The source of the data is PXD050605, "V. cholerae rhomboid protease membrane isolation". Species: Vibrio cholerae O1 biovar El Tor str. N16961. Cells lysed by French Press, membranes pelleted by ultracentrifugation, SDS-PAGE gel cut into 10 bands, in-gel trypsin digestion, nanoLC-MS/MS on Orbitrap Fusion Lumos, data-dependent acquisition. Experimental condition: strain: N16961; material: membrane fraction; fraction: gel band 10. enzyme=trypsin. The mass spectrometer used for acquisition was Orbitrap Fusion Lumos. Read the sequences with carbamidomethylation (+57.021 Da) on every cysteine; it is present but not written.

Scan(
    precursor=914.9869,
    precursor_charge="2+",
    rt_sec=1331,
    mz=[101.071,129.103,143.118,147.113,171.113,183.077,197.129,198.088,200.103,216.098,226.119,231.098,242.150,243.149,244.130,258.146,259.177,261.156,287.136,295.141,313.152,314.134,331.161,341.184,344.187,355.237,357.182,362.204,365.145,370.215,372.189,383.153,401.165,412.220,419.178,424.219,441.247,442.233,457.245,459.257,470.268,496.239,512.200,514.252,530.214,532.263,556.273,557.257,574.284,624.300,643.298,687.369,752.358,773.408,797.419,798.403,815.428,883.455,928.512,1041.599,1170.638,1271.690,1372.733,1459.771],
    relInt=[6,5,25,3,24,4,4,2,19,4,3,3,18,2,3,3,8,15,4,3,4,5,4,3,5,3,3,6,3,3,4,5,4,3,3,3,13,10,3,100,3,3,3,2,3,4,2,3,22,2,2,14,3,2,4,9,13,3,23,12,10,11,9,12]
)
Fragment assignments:
101.07,immonium Q
129.10,y1-H2O
143.12,a2
147.11,y1
171.11,b2
198.09,QS-H2O internal
200.10,AQ internal
216.10,QS internal
231.10,TE internal
242.15,b3
244.13,y2-NH3
261.16,y2
287.14,AQS internal
295.14,PTN-H2O internal
313.15,PTN internal
314.13,DPT internal
355.24,ILQ internal
362.20,y3
419.18,STTE internal
441.25,y4-H2O
442.23,y4-NH3
457.25,b5
459.26,y4
556.27,y5-H2O
557.26,y5-NH3
574.28,y5
687.37,y6
797.42,y7-H2O
798.40,y7-NH3
815.43,y7
883.46,b9-H2O
928.51,y8
1041.60,y9
1170.64,y10
1271.69,y11
1372.73,y12
1459.77,y13
Peptide candidates:
1. GLAQSTTEILQLDPTNK (confidence 0.99)
Elemental formula: C78H133N21O29
Share of listed intensity explained: 83%
Bond coverage: 15 of 16
Protein: Methyl-accepting chemotaxis protein (VC_2161, Q9KQ43)
Residues: 62-78
Taxon: Vibrio cholerae
Measured neutral mass: 1827.959 Da